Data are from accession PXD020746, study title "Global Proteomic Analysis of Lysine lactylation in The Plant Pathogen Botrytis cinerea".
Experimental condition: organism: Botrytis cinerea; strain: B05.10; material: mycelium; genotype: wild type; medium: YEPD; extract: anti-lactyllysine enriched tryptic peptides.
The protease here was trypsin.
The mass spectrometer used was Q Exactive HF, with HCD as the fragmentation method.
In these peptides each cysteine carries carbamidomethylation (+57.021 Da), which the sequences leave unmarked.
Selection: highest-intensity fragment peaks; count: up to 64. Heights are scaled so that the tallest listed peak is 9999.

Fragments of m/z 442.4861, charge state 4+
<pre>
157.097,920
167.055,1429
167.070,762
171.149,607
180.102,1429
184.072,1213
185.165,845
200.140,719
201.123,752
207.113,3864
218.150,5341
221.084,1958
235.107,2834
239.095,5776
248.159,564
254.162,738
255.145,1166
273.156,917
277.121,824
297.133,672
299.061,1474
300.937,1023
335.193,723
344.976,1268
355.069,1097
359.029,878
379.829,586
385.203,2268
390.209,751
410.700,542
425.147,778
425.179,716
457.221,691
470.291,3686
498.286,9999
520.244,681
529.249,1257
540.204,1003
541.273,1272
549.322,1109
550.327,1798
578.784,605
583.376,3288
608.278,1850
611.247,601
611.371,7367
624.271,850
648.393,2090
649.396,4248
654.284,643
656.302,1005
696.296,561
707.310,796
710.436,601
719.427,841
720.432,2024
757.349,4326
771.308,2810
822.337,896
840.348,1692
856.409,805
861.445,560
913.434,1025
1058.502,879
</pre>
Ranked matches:
1) RPMIIVGSGVTDHADAK, 0.99
Calculated mass: 1765.9145 Da | Mass error: +0.4 ppm | Share of listed intensity explained: 44% | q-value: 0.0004 | Order not fixed by the main ion series: R1-P2, G7-S8, H13-D15, A16-K17
Ion assignments: 200.140 [y2-H2O]; 201.123 [y2-NH3]; 218.150 [y2]; 254.162 [b2]; 385.203 [b3]; 425.179 [internal-TDHA]; 457.221 [y9++]; 470.291 [a4]; 498.286 [b4]; 520.244 [y11-H2O++]; 529.249 [y11++]; 541.273 [y5]; 578.784 [y12++]; 583.376 [a5]; 611.371 [b5]; 656.302 [y6]; 710.436 [b6]; 757.349 [y7]; 856.409 [y8]; 913.434 [y9]